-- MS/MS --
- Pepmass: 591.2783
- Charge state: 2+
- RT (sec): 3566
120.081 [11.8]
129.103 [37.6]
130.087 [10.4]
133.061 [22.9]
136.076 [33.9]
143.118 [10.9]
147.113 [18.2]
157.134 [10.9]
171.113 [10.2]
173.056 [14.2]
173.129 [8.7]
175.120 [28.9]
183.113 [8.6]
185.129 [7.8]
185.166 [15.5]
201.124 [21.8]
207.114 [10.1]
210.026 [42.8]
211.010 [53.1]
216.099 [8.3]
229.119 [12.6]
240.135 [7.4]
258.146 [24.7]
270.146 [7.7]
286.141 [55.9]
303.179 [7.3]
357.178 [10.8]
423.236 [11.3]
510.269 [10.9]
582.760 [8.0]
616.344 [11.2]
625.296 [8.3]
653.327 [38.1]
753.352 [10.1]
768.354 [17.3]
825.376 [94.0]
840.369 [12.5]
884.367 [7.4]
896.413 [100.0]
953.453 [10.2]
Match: N(+0.98)GLAGDTETFR
Assignment confidence: firm, 98%
Formula: C49H76N14O20 | Backbone bonds with an ion: 7 of 10 | Measured neutral mass: 1180.542 Da | Residues whose order the peaks leave open: N1-G2, T7-E8, T9-F10
Marked peaks:
- y8, 896.41
- y7, 825.38
- b3, 286.14
- y5, 653.33
- y1, 175.12
- a3, 258.15
- y6, 768.35
- b2, 173.06
- imm F, 120.08
- y3, 423.24
- int(LA-CO), 157.13
- int(GL-CO), 143.12
- b4, 357.18
- int(GL), 171.11
- precursor-NH3²⁺, 582.76
- int(LA), 185.13

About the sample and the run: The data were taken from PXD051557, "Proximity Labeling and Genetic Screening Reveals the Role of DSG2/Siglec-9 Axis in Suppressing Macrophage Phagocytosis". Sample source (organism): Homo sapiens. The sample: strain: A375 melanoma cell line; material: cells; extract: streptavidin enrichment of biotinylated proteins. Proteins were digested with trypsin. The instrument was Q Exactive, and the fragmentation method was HCD.